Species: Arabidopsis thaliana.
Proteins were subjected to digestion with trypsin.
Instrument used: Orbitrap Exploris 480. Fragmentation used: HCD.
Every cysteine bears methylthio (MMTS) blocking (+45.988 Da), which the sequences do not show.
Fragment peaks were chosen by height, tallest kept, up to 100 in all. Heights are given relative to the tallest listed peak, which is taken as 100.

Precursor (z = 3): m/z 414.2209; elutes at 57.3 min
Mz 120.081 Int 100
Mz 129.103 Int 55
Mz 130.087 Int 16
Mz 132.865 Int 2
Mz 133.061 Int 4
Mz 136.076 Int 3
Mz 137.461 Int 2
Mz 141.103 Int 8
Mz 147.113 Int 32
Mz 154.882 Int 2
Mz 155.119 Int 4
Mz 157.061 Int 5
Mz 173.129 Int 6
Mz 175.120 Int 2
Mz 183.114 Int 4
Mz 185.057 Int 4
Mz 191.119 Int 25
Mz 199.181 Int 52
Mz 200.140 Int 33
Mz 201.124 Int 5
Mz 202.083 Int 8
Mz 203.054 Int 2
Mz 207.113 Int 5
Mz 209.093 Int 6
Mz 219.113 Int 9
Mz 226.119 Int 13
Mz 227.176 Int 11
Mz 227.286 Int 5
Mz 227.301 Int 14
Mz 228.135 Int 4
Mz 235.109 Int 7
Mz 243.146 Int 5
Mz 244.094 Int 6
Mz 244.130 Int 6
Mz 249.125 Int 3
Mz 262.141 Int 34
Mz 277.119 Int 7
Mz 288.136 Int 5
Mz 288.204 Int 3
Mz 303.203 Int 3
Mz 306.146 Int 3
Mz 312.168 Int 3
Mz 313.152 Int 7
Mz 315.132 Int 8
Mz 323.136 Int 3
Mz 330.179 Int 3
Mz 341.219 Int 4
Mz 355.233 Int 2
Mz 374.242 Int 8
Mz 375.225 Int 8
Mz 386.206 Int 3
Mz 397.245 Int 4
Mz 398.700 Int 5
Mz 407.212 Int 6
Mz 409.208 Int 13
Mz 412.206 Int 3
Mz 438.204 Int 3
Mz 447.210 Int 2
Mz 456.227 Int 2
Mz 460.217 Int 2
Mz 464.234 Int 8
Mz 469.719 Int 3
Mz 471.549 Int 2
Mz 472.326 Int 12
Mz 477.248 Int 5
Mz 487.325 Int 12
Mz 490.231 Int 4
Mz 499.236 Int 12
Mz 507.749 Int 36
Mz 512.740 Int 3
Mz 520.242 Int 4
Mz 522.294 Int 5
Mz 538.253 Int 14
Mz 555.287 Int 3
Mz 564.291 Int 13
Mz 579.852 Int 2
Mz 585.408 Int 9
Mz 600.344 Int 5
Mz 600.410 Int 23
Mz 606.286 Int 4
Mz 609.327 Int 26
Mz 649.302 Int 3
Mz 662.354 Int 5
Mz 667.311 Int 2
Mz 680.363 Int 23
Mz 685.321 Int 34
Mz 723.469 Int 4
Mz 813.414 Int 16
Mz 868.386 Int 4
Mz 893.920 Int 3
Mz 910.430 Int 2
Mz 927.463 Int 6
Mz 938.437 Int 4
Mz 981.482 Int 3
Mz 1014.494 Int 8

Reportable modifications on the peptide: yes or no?
No.

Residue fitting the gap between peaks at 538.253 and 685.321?
Observed 147.068, residue mass 147.068, matched to phenylalanine (F).

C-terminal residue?
Lysine, written K.

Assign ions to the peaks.
147.113: y1
262.141: y2
409.208: y3
538.253: y4
685.321: y5
813.414: y6
407.212: y6++
927.463: y7
464.234: y7++
1014.494: y8
507.749: y8++
564.291: y9++
227.176: b2
129.103: y1-H2O
130.087: y1-NH3
244.130: y2-H2O
520.242: y4-H2O
667.311: y5-H2O
398.700: y6-NH3++
910.430: y7-NH3
499.236: y8-NH3++
555.287: y9-H2O++
199.181: a2
173.129: int(LS-CO)
183.114: int(LS-H2O)
201.124: int(LS)
202.083: int(SN)
243.146: int(NK)
249.125: int(FE-CO)
277.119: int(FE)
312.168: int(SNK-H2O)
330.179: int(SNK)
477.248: int(SNKF)
120.081: Imm-F

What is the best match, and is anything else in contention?
1) LLSNKFEFDK (prob. 90%)